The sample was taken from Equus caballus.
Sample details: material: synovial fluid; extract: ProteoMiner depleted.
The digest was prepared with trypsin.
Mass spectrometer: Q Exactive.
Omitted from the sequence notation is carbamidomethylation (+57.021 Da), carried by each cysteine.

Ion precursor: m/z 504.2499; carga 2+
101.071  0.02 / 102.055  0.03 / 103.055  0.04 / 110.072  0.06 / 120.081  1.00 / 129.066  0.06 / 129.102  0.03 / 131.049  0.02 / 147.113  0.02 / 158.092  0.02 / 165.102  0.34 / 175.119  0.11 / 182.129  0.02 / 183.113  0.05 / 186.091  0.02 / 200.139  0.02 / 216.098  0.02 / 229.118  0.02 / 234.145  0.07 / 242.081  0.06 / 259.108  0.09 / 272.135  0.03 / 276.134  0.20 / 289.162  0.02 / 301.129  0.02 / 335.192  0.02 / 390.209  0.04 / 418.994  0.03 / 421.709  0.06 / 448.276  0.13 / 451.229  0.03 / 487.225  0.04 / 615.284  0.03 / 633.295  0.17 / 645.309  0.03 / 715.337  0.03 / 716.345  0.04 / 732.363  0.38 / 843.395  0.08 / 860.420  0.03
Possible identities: {"FQVENTNR": "near certain, 99%"}
Mods: none | Molecular formula: C42H66N14O15 | Theoretical neutral mass: 1006.4832 Da | Explained intensity: 67% | Cleavages seen: 6 of 7 | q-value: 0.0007 | Protein: Alpha-2-macroglobulin (A2M, F6QAD8) | Residues: 1285-1292 | Precursor neutral mass: 1006.485 Da
Peak labels: immonium Q 101.071, immonium E 102.055, immonium F 120.081, y1-NH3 158.092, y1 175.119, internal-NT 216.098, internal-VE 229.118, b2-NH3 259.108, y2-NH3 272.135, b2 276.134, y2 289.162, y3 390.209, y7-H2O(2+) 421.709, y5-H2O 615.284, y5 633.295, y6-NH3 715.337, y6 732.363, y7-NH3 843.395, y7 860.420